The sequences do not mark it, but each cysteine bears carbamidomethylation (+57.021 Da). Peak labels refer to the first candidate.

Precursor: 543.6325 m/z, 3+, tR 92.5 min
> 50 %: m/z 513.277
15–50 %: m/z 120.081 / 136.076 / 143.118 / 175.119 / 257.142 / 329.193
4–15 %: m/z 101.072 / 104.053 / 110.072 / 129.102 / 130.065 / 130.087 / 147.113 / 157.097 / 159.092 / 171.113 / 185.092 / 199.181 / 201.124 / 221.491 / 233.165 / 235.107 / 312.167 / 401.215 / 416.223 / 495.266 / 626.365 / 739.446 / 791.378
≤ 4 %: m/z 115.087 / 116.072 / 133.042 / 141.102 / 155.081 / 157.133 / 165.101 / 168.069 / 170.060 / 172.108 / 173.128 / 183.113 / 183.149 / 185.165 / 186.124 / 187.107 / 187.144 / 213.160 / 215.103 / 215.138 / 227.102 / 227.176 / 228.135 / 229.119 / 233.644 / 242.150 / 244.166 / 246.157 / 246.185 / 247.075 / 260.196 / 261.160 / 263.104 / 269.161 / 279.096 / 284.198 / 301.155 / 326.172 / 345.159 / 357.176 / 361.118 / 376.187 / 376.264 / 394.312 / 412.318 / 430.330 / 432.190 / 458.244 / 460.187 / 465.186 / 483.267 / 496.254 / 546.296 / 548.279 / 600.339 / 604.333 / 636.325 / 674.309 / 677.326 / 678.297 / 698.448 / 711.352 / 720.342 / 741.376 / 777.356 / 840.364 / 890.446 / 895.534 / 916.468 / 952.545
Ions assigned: 175.12 [y1 +R], 329.19 [y3 +PG], 165.10 [y3++], 416.22 [y4 +S], 513.28 [y5 +P], 257.14 [y5++], 626.37 [y6 +I], 739.45 [y7 +L], 895.53 [y9 +GV], 952.55 [y10 +G], 171.11 [b2 +AV], 284.20 [b3 +I], 546.30 [b5 +FD], 677.33 [b6 +M], 791.38 [b8 +GG], 890.45 [b9 +V], 312.17 [y3-NH3], 495.27 [y5-H2O], 496.25 [y5-NH3], 143.12 [a2], 129.10 [int. GV-CO], 155.08 [int. PG], 157.10 [int. GV], 185.09 [int. PS], 185.17 [int. VI-CO], 199.18 [int. LI-CO], 213.16 [int. VI], 227.18 [int. LI], 233.17 [int. IF-CO], 235.11 [int. FD-CO], 247.08 [int. DM], 261.16 [int. IF], 263.10 [int. FD], 345.16 [int. MGGV], 361.12 [int. DMGG], 376.19 [int. IFD], 104.05 [imm(M)], 120.08 [imm(F)]
Suggested sequence: AVIFDMGGVLIPSPGR, 99%
Molecular formula: C74H121N19O20S
Error: +0.0 ppm
Matched intensity: 65%
Cleavages seen: 12 of 15
Protein: Acyl-CoA dehydrogenase family member 10 (ACAD10, Q6JQN1)
Protein positions: 44-59
Residues the ladder does not order: A1-V2, F4-D5, P14-G15

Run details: Species sampled: Homo sapiens. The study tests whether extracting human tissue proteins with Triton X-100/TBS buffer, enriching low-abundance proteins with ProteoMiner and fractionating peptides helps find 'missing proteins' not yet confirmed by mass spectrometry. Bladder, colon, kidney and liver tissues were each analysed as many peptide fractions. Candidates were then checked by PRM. Conditions of this sample: material: liver tissue; method: LC-MS/MS, Q Exactive HF. Protein digestion was performed with trypsin. Note that fragmentation was by HCD.